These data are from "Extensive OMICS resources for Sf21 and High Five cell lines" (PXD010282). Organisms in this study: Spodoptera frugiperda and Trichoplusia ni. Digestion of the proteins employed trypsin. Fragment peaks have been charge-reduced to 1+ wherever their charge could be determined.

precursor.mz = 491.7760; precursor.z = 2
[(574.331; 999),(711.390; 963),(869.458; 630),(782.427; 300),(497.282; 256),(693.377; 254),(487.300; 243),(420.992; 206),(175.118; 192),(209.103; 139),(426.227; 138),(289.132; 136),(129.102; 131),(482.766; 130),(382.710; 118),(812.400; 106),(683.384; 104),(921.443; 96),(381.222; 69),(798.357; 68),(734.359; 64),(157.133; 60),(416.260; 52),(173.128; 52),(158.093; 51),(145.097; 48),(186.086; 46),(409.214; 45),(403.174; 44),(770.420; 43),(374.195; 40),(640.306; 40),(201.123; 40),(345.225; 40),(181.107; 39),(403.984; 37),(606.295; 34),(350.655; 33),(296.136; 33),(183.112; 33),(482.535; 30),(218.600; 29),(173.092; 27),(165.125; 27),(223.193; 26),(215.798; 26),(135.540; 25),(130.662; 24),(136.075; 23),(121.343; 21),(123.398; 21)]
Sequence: LSAHSAAGLR
Assignment confidence: 99%
Mods: none; Molecular formula: C41H71N15O13; Calculated mass: 981.5356 Da; Share of listed intensity explained: 71%; Bond coverage: 8 of 9; Measured neutral mass: 981.537 Da; Residues whose order the peaks leave open: G8-L9
Peaks accounted for:
y6: 574.331
y7: 711.390
y9: 869.458
y8: 782.427
y7-H2O: 693.377
y5: 487.300
y1: 175.118
internal AH: 209.103
y9-H2O^2+: 426.227
precursor-H2O^2+: 482.766
y8-H2O^2+: 382.710
a4: 381.222
y4: 416.260
a2: 173.128
y1-NH3: 158.093
b4: 409.214
b2: 201.123
y3: 345.225
internal AH-CO: 181.107
internal SAH: 296.136
b2-H2O: 183.112